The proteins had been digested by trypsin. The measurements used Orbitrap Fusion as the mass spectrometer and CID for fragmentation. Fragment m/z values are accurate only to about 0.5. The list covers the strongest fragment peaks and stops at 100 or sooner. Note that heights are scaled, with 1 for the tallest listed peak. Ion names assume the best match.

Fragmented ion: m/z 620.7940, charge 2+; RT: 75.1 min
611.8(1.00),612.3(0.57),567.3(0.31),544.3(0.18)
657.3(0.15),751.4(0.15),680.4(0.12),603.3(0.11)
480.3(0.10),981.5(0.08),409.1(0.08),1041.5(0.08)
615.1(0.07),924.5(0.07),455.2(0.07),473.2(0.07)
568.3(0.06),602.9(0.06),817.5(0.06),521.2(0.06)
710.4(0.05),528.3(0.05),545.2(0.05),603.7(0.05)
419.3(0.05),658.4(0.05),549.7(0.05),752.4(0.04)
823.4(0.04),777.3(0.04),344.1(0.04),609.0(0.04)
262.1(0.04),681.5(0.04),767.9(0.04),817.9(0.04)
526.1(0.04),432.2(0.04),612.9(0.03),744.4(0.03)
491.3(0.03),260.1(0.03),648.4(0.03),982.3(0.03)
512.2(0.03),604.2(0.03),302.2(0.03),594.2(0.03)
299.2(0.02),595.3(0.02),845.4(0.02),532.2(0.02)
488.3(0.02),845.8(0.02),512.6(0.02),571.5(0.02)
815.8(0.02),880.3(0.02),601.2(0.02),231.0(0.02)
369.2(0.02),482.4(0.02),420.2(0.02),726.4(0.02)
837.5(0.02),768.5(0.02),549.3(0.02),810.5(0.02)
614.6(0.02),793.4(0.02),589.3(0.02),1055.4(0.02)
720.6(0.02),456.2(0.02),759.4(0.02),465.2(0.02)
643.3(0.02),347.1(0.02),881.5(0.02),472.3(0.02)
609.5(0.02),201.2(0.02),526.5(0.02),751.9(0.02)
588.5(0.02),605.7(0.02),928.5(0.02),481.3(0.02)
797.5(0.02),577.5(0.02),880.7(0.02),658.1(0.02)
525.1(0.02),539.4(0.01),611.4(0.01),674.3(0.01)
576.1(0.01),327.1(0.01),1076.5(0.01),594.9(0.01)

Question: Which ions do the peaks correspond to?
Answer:
m/z 262.1: y2
m/z 409.1: y3
m/z 480.3: y4
m/z 567.3: y5
m/z 680.4: y6
m/z 751.4: y7
m/z 981.5: y9
m/z 260.1: b2
m/z 344.1: b3-NH3
m/z 473.2: b4-NH3
m/z 544.3: b5-NH3
m/z 657.3: b6-NH3
m/z 744.4: b7-NH3
m/z 611.8: p-H2O^2
m/z 481.3: y4 13C
m/z 545.2: b5-NH3 13C
m/z 568.3: y5 13C
m/z 658.1: b6-NH3 13C
m/z 681.5: y6 13C

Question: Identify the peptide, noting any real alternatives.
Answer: QMTEALSAFDK (99%)